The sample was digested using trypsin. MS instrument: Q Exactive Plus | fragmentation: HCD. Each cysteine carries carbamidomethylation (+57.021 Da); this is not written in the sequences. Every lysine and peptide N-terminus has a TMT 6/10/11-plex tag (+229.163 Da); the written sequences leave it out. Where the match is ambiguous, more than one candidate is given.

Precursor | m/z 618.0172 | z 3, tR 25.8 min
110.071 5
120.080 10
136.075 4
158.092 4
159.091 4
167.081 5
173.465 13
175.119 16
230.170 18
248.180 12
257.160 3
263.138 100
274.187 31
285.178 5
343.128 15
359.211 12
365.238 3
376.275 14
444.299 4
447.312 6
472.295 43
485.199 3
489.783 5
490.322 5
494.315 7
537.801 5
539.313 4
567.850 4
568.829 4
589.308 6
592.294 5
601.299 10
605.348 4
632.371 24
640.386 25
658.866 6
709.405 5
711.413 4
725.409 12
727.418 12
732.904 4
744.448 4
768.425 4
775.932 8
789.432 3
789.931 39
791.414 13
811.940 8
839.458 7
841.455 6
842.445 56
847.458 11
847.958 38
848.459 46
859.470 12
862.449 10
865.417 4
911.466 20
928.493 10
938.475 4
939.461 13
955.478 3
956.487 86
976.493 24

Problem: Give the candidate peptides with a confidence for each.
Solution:
- SALKEFEWEVR (confident)

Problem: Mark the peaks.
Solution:
120.080	imm F
158.092	y1-17
159.091	imm W
175.119	y1
230.170	cleaved tag
257.160	y2-17
274.187	y2
494.315	b5(2+)
567.850	b6(2+)
589.308	y4
632.371	b7(2+)
725.409	b8(2+)
732.904	y9(2+)
768.425	y10(2+)
789.931	b9(2+)
839.458	b10(2+)
865.417	y6

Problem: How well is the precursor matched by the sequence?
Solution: Taking 618.0172 as the calculated m/z, the error equals +0.1 ppm.

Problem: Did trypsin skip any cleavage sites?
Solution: 1; cleavage was missed after K4.